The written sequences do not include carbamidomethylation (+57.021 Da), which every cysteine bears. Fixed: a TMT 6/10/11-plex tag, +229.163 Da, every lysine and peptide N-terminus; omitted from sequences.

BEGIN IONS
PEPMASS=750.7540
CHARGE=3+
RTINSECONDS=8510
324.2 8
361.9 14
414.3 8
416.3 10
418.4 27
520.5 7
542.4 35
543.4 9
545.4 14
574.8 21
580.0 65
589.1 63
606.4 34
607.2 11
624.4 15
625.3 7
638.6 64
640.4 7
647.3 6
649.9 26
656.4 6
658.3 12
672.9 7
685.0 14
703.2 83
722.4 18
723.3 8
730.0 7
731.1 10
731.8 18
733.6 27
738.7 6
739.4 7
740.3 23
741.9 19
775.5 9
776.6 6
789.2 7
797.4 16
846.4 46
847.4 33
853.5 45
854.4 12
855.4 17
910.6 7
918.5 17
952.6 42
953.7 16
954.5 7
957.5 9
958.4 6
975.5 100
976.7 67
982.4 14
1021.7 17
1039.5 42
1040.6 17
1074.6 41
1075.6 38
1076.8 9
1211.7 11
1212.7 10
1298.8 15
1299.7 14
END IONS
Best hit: ALQPTLVSHVEGMLEQLR
Match probability: 99%
Runners-up: none found
Mods: only the fixed ones
Chemical formula: C96[13C]4H169N26[15N]O29S
Monoisotopic mass: 2249.2405 Da
Error: -0.1 ppm
Share of listed intensity explained: 71%
Cleavages seen: 13 of 17
Protein: CCR4-NOT transcription complex subunit 1 (PAPYR_2662, A0ABQ8UNT2)
Position in protein: 999-1016
Neutral mass: 2249.240 Da
Order not shown by the fragments: A1-L2, P4-T5, L6-V7, L17-R18
Matched peaks: 414.3 is b2, 416.3 is y3, 520.5 is b8^2+, 542.4 is b3, 543.4 is b3 isotope, 545.4 is y4, 580.0 is b9-18^2+, 589.1 is b9^2+, 606.4 is y10^2+, 638.6 is b10^2+, 640.4 is y5-18, 649.9 is y11^2+, 658.3 is y5, 703.2 is b11^2+, 722.4 is b5-18 or b12-18^2+, 731.8 is b12^2+, 740.3 is b5, 789.2 is y6, 797.4 is b13^2+ or y14-18^2+, 846.4 is y7, 853.5 is b6 or b14^2+, 855.4 is y15^2+, 918.5 is b15^2+, 952.6 is b7, 953.7 is b7 isotope, 957.5 is y8-18, 975.5 is y8, 982.4 is b16^2+, 1021.7 is b8-18, 1039.5 is b8, 1040.6 is b8 isotope, 1074.6 is y9, 1211.7 is y10, 1212.7 is y10 isotope, 1298.8 is y11, 1299.7 is y11 isotope

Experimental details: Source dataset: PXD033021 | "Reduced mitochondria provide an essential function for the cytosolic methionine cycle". Derived from Paratrimastix pyriformis. The sample: material: cells; tmt channels: differential centrifugation subcellular fractions (LOPIT). Proteins were digested with trypsin. MS/MS on Orbitrap Fusion, fragmentation by CID. Expect fragment mass errors of up to 0.5 m/z.